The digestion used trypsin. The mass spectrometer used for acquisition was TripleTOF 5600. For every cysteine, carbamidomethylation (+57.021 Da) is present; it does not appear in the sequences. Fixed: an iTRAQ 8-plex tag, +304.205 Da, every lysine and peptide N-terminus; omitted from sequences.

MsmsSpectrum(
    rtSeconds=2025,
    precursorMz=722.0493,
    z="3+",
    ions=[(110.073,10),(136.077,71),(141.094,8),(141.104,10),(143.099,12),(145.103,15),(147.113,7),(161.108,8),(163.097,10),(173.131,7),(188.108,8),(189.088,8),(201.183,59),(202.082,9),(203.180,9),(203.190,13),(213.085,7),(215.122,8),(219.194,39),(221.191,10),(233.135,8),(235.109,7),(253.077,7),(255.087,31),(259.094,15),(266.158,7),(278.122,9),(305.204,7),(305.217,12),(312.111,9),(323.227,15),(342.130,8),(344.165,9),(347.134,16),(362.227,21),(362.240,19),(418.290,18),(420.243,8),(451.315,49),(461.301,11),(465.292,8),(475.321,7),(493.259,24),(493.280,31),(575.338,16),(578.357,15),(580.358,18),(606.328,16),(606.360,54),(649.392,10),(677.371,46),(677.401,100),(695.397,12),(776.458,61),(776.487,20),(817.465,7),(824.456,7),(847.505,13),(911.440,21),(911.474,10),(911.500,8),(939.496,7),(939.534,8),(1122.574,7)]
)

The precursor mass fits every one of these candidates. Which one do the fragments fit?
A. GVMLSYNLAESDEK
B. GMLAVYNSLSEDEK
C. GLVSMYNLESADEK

GMLAVYNSLSEDEK, option B. b and y ions matched to peaks: 6 for A, 10 for B and 5 for C.

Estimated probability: 99%
Fragment assignments: 677.40 [b4], 136.08 [immonium Y], 776.46 [b5], 606.36 [b3], 451.32 [y1], 677.37 [y3-H2O], 493.28 [b2], 362.24 [b1], 580.36 [y2], 578.36 [a3], 305.22 [cleaved tag], 695.40 [y3], 911.47 [y5], 202.08 [internal NS], 465.29 [a2], 939.53 [b6], 1122.57 [b8-H2O]